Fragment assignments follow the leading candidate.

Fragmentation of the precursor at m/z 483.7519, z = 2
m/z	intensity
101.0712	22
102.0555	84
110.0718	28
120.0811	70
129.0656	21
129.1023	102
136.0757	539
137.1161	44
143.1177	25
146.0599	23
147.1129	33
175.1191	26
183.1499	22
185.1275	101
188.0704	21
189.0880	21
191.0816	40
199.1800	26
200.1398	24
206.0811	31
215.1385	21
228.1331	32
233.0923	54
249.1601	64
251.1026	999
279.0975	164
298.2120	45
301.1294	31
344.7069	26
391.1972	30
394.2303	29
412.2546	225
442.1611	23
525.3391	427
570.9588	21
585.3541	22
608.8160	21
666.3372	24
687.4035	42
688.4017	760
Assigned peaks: Imm-H (110.0718); y1-H2O (129.1023); Imm-Y (136.0757); y1 (147.1129); a2 (251.1026); b2 (279.0975); y5^2 (344.7069); b3 (442.1611)
Best hit: DYYLKHK
How sure: 55%
Neutral mass: 965.489 Da

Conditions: Organism: Homo sapiens. Sample details: material: breast tumour tissue (FFPE) spiked with super-SILAC mix. The protease here was trypsin. Fragmentation method: HCD.